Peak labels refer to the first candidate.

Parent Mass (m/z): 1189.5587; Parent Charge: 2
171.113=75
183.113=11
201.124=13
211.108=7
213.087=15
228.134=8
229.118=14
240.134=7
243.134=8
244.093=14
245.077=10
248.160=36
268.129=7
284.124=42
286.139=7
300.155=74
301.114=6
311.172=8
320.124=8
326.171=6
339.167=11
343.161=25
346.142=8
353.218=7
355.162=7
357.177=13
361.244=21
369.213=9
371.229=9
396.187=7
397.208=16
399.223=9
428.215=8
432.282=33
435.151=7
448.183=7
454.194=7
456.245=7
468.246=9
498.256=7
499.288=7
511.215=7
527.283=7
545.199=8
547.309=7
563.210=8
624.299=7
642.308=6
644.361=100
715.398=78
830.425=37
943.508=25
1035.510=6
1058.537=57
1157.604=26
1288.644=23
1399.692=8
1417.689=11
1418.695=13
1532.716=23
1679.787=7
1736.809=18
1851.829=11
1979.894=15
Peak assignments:
ion	m/z
b2	171.113
internal EV-CO	201.124
internal EV-H2O	211.108
internal PD	213.087
internal VGA	228.134
internal EV	229.118
internal LE	243.134
internal GAD	244.093
internal DE	245.077
y2	248.160
internal EVG-H2O	268.129
internal DAP	284.124
internal EVG	286.139
b3	300.155
internal GADG	301.114
internal DGF	320.124
internal VGAD	343.161
internal MVD	346.142
internal APDA	355.162
internal EVGA	357.177
y3	361.244
a4	371.229
internal LDAP	397.208
b4	399.223
y4	432.282
internal DGFD	435.151
b5	456.245
internal PDALT	498.256
a6	499.288
b6	527.283
y5	547.309
b7-H2O	624.299
b7	642.308
y6	644.361
y7	715.398
y8	830.425
y9	943.508
y10	1058.537
y11	1157.604
y12	1288.644
y13	1417.689
y13 iso1	1418.695
y14	1532.716
y15	1679.787
y16	1736.809
y17	1851.829
y19	1979.894
Candidates:
* GLEVGADGFDEMVDLDAPDALTK | 99%
PTMs: none
Formula: C102H160N24O39S
Calculated monoisotopic mass: 2377.0995 Da
Precursor error: +1.4 ppm
Bond coverage: 20 of 22
Taxon: Aliivibrio salmonicida
Order taken from the database: G1-L2, T22-K23

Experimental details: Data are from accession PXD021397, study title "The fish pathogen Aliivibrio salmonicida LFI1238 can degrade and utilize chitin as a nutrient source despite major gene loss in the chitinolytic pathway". The sample was prepared from Aliivibrio salmonicida LFI1238. The sample: strain: LFI1238; medium: minimal medium with 1% beta-chitin as sole carbon source; time: mid-exponential phase. The proteins underwent trypsin digestion. Spectra were acquired by HCD fragmentation; the instrument was Q Exactive.